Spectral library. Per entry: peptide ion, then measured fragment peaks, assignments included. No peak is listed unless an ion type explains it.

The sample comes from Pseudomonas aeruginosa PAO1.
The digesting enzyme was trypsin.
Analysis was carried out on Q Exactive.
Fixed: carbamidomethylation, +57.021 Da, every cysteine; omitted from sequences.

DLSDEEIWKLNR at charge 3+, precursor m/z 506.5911
159.0919=5 [imm W];175.0710=4 [internal SD-CO];175.1190=8 [y1+];201.1232=100 [a2+];203.0658=10 [internal SD];229.1181=11 [b2+];241.0809=2 [internal EE-H2O];245.0754=4 [internal DE];259.0926=6 [internal EE];289.1612=5 [y2+];
315.1823=2 [internal WK];332.1070=8 [internal SDE];358.7126=2 [y5++];374.1201=3 [internal DEE];402.2443=12 [y3+];415.2592=2 [y6++];461.1508=14 [internal SDEE];470.7729=2 [y7-H2O++];479.7781=5 [y7++];530.3406=16 [y4+];
535.2939=2 [y8-H2O++];544.2990=8 [y8++];601.8096=6 [y9++];636.3238=2 [y10-H2O++];645.3272=44 [y10++];699.3952=2 [y5-NH3+];716.4200=41 [y5+];829.5060=14 [y6+];958.5478=6 [y7+]
Posterior probability: 0.99

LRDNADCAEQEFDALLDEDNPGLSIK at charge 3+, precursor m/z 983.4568
240.0970=8 [internal EQ-H2O];258.1079=16 [internal EQ];260.1968=3 [y2+];263.1018=9 [internal FD];334.1393=4 [internal FDA];347.2279=25 [y3+];374.1325=6 [internal EFD-H2O];392.1444=4 [internal EFD];523.2219=7 [b9++];570.2993=4 [b5+];
587.2463=10 [b10++];614.3849=52 [y6+];651.7692=18 [b11++];685.3269=17 [b6+];728.4275=24 [y7+];774.3127=10 [b13-NH3++];782.8227=17 [b13++];809.3347=7 [b14-H2O++];809.8323=9 [b14-NH3++];818.3405=15 [b14++];
843.4563=22 [y8+];845.3517=13 [b7+];874.8820=3 [b15++];888.3973=4 [a8+];916.3957=21 [b8+];954.4836=7 [y9-H2O+];972.5001=24 [y9+];1045.4337=34 [b9+];1069.5178=3 [y10-H2O+];1070.5021=7 [y10-NH3+];
1087.5239=100 [y10+];1173.4935=20 [b10+];1182.6033=7 [y11-H2O+];1200.6074=82 [y11+];1302.5376=25 [b11+];1313.6919=26 [y12+];1384.7233=10 [y13+];1449.6169=7 [b12+];1499.7623=12 [y14+];1564.6265=17 [b13+];
1635.6707=16 [b14+];1646.8210=4 [y15+];1748.7681=11 [b15+]
Posterior probability: 0.99

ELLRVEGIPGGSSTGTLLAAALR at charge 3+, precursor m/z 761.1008
175.1187=7 [y1+];185.1275=3 [internal LA];212.1024=9 [internal PGG];215.1382=3 [a2+];288.2025=3 [y2+];299.1342=9 [internal PGGS];359.2388=6 [y3+];430.2760=13 [y4+];501.3130=24 [y5+];614.3972=31 [y6+];
677.3759=11 [y15-H2O++];686.3816=32 [y15++];727.4817=14 [y7+];779.4360=2 [b7-H2O+];797.4500=14 [b7+];828.5306=11 [y8+];882.5383=32 [a8+];885.5504=30 [y9+];892.5209=7 [b8-H2O+];910.5333=100 [b8+];
968.5854=2 [y10-H2O+];986.5965=15 [y10+];1064.6062=3 [b10+];1073.6321=8 [y11+];1121.6293=6 [b11+];1160.6504=3 [y12+];1208.6677=6 [b12+];1217.6927=3 [y13+];1274.7065=8 [y14+];1295.6857=3 [b13+];
1371.7545=7 [y15+]
Posterior probability: 0.99

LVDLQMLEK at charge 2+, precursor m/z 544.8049
84.0448=2 [imm E-H2O];84.0812=2 [imm K-NH3];86.0968=83 [imm L/I];101.0710=5 [imm Q];102.0550=2 [imm E];104.0529=2 [imm M];129.1023=5 [y1-H2O+];130.0861=2 [y1-NH3+];147.1130=5 [y1+];185.1647=100 [a2+];
201.1229=4 [internal DL-CO];213.1595=21 [b2+];215.1026=2 [internal VD];229.1167=3 [internal DL];242.1496=2 [internal LQ];258.1441=4 [y2-H2O+];260.1064=1 [internal QM];276.1546=6 [y2+];328.1862=11 [b3+];357.1767=18 [internal DLQ];
373.1892=2 [internal LQM];374.1745=2 [internal MLE];389.2390=9 [y3+];488.2163=13 [internal DLQM];520.2797=12 [y4+];630.3326=1 [y5-H2O+];631.3116=4 [y5-NH3+];648.3373=7 [y5+];761.4230=12 [y6+];858.4376=2 [y7-H2O+];
859.4205=2 [y7-NH3+];876.4490=57 [y7+];975.5170=9 [y8+]
Posterior probability: 0.99